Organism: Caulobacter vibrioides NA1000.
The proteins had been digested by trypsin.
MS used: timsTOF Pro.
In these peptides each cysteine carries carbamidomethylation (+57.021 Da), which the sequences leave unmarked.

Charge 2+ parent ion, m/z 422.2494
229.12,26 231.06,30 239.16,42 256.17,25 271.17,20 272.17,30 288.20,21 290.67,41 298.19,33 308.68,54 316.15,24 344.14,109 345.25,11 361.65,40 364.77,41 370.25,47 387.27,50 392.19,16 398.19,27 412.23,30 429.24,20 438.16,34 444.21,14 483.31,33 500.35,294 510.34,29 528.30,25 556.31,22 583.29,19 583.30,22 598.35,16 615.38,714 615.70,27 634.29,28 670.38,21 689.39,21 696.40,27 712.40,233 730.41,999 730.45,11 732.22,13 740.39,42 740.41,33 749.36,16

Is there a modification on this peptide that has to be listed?
Negative.

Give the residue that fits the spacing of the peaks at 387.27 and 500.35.
Here the gap is 113.08, a match for leucine or isoleucine (L/I) with its residue mass of 113.08.

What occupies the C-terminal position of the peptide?
Arginine [R].

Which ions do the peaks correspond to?
288.20 → y2 +LR
387.27 → y3 +V
500.35 → y4 +L
615.38 → y5 +D
730.41 → y6 +D
229.12 → b2 +ID
344.14 → b3 +D
271.17 → y2-NH3
370.25 → y3-NH3
598.35 → y5-NH3
712.40 → y6-H2O
316.15 → a3
231.06 → int(DD)

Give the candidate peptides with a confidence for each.
IDDLVLR (99%)